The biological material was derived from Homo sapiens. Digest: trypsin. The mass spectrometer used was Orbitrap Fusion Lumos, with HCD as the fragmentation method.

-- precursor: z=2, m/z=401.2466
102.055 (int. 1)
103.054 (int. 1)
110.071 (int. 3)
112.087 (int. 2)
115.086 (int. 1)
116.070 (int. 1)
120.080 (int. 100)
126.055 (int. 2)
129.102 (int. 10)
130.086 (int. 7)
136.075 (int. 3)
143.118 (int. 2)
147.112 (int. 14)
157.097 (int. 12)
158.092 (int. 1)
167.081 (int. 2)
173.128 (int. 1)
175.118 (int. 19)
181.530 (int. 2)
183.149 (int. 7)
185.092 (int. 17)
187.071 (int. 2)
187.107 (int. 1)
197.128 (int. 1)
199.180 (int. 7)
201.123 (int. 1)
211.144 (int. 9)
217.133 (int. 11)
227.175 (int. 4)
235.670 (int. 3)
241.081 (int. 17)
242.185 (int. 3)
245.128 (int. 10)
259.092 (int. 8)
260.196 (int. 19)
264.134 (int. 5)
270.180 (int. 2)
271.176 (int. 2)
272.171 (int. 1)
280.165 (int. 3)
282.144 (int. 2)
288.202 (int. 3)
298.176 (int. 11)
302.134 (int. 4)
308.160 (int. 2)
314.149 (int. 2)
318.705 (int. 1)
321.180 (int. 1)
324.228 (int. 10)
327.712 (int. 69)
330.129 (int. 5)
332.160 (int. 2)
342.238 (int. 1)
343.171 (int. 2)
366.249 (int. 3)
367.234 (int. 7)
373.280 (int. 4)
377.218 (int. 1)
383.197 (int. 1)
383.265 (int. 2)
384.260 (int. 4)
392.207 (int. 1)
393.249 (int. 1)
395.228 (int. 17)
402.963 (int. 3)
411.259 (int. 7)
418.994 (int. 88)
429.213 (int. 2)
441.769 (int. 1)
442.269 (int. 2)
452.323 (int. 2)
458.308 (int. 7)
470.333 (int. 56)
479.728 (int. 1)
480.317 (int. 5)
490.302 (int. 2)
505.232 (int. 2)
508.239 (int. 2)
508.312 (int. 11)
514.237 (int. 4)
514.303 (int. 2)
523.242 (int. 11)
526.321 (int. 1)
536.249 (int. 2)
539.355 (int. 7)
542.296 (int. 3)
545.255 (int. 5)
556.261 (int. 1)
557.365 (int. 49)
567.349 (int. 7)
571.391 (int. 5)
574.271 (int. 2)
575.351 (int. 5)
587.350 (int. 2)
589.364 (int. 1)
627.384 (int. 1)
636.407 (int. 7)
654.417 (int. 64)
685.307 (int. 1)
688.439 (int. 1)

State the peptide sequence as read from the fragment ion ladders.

The precursor at m/z 401.2466 with charge 2+ has a neutral mass of 800.479 Da.

y series from the C-terminal end, starting value H2O + H+ (19.018):
y1 147.112: +128.094 = K
y2 260.196: +113.084 = L/I
y3 373.280: +113.084 = L/I
y4 470.333: +97.053 = P
y5 557.365: +87.032 = S
y6 654.417: +97.052 = P
Gap between the last y ion and the whole peptide (MH+): 147.07 = F

The b series is read from the N-terminus and starts from a proton (1.007):
b2 245.128: +244.121 = a mass that would fit F + P, or L/I + M
b3 332.160: +87.032 = S
b4 429.213: +97.053 = P
b5 542.296: +113.083 = L/I
The gap from the last b ion to the whole peptide (MH+, less water) is 241.18, which corresponds to a mass that would fit K + L/I

Record: peptide FPSPILK, matched; mass 800.480 Da, calculated. The mass differences alone cannot distinguish L from I.

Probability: 0.99
Annotated peaks: 120.080 [immonium F]; 129.102 [y1-H2O]; 130.086 [y1-NH3]; 147.112 [y1]; 157.097 [int PS-CO]; 167.081 [int PS-H2O]; 183.149 [int PI-CO]; 185.092 [int PS]; 199.180 [int IL-CO]; 211.144 [int PI]; 217.133 [a2]; 227.175 [int IL]; 235.670 [y4(2+)]; 242.185 [y2-H2O]; 245.128 [b2]; 260.196 [y2]; 264.134 [int PSP-H2O]; 270.180 [y5-H2O(2+)]; 280.165 [int SPI-H2O]; 282.144 [int PSP]; 298.176 [int SPI]; 314.149 [b3-H2O]; 318.705 [y6-H2O(2+)]; 324.228 [int PIL]; 327.712 [y6(2+)]; 332.160 [b3]; 373.280 [y3]; 395.228 [int PSPI]; 411.259 [int SPIL]; 429.213 [b4]; 452.323 [y4-H2O]; 470.333 [y4]; 508.312 [int PSPIL]; 514.303 [a5]; 539.355 [y5-H2O]; 542.296 [b5]; 557.365 [y5]; 636.407 [y6-H2O]; 654.417 [y6]